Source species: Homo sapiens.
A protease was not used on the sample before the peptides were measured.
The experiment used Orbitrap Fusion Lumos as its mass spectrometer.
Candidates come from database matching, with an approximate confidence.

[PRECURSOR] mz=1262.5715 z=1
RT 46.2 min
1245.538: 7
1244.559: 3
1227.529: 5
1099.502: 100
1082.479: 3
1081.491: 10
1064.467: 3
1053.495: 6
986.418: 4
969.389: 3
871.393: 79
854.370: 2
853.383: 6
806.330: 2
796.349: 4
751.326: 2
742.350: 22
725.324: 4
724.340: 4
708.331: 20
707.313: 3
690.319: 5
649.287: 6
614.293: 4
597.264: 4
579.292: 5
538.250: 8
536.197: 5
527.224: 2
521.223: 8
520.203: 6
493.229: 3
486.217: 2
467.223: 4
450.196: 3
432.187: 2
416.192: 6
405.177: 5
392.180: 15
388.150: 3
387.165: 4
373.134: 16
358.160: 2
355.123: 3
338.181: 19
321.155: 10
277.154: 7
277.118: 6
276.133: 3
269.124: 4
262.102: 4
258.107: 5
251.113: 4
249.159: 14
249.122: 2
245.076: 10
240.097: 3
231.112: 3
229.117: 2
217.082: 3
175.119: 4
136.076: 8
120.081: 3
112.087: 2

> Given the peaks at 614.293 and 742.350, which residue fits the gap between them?
Taking the difference yields 128.057, in agreement with glutamine (Q), residue mass 128.059.

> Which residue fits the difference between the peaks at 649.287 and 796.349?
A gap of 147.062 fits phenylalanine (F), residue mass 147.068.

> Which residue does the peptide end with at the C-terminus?
Tyrosine, symbol Y.

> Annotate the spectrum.
112.087: R-NH3 immonium, 120.081: F immonium, 136.076: Y immonium, 217.082: int DE-CO, 229.117: int ID, 240.097: int EQ-H2O, 245.076: int DE, 249.122: int FE-CO, 249.159: a_2, 258.107: int EQ, 276.133: int QF, 277.118: int FE, 277.154: b_2, 338.181: y_2, 355.123: int DEQ-H2O, 358.160: int IDE, 373.134: int DEQ, 387.165: int EQF-H2O, 392.180: b_3, 405.177: int EQF, 467.223: y_3, 486.217: int IDEQ, 493.229: a_4, 520.203: int DEQF, 521.223: b_4, 597.264: y_4-NH3, 614.293: y_4, 649.287: b_5, 724.340: y_5-H2O, 725.324: y_5-NH3, 742.350: y_5, 796.349: b_6, 853.383: y_6-H2O, 854.370: y_6-NH3, 871.393: y_6, 969.389: y_7-NH3, 986.418: y_7, 1053.495: a_8, 1064.467: b_8-NH3, 1081.491: b_8, 1082.479: y_8-NH3, 1099.502: y_8, 1244.559: precursor-H2O, 1245.538: precursor-NH3

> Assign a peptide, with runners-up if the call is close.
1. YIDEQFERY 99%

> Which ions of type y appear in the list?
y2, y3, y4, y5, y6, y7 and y8.